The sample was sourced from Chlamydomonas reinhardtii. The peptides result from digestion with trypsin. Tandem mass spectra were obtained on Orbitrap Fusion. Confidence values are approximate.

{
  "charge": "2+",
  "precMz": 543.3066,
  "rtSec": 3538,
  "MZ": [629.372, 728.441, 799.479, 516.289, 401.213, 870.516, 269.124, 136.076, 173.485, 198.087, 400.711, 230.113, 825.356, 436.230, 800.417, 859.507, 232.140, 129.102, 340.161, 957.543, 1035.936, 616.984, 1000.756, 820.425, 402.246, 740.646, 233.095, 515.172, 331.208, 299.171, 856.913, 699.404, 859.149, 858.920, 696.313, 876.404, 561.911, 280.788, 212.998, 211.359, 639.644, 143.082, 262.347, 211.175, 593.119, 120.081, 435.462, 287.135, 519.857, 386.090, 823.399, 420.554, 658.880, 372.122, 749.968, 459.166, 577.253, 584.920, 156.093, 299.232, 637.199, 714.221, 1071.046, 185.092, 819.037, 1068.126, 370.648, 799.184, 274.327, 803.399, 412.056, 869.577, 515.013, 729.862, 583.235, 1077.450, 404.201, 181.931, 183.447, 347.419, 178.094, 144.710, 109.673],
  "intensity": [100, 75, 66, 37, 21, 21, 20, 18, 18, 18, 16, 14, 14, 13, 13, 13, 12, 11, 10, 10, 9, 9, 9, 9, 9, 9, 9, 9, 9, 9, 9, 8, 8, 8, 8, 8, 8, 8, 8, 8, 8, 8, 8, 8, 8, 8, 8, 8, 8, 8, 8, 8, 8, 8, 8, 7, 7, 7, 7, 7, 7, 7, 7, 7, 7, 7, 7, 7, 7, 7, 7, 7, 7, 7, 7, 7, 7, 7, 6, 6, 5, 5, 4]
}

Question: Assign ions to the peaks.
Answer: y(2) +GR 232.140; y(3) +V 331.208; y(4) +A 402.246; y(5) +N 516.289; y(6) +L 629.372; y(7) +V 728.441; y(8) +A 799.479; y(9) +A 870.516; y(10) +S 957.543; b(4) 287.135; b(3)-H2O 198.087; b(4)-H2O 269.124; b(5)-H2O 340.161; int. ASA 230.113; int. LNA 299.171

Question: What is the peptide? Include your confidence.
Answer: GASAAVLNAVGR
Assignment confidence: 99%

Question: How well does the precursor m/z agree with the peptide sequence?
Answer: Compared with the calculated m/z (543.3067), the error amounts to -0.2 ppm.